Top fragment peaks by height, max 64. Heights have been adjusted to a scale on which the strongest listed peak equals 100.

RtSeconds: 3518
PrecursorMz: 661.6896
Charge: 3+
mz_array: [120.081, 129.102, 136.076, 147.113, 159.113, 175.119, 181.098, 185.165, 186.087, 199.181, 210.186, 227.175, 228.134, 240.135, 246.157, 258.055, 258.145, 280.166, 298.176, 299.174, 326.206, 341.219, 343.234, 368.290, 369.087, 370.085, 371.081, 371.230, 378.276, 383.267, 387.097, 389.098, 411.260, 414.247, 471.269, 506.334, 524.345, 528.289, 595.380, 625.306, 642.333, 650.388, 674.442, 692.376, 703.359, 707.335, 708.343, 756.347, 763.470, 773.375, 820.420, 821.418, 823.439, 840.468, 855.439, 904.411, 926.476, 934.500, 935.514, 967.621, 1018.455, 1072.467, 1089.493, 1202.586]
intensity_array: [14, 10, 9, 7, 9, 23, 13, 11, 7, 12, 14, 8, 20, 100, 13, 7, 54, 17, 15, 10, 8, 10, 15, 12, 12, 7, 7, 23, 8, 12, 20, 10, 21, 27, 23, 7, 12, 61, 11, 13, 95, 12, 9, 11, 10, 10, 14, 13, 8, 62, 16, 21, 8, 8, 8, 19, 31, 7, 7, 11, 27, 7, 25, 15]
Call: GSILPTVILANMMNGGPAAR, 0.99
Elemental formula: C85H147N25O25S2
Calculated mass: 1982.0441 Da
Organism: Homo sapiens
Assignments: 175.119 = y1, 186.087 = int AN, 199.181 = int IL-CO, 227.175 = int IL, 240.135 = b3-H2O, 246.157 = y2, 258.145 = b3, 280.166 = int PTV-H2O, 298.176 = int PTV, 299.174 = int LAN, 343.234 = a4, 371.230 = b4, 411.260 = int SILP, 414.247 = y4, 471.269 = y5, 524.345 = int PTVIL, 528.289 = y6, 595.380 = int PTVILA, 625.306 = y7-NH3, 642.333 = y7, 650.388 = b7-H2O, 756.347 = y8-NH3, 763.470 = b8-H2O, 773.375 = y8, 904.411 = y9, 1018.455 = y10, 1072.467 = y11-NH3, 1089.493 = y11, 1202.586 = y12

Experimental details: The origin of the sample is Homo sapiens. The fragmentation method was HCD.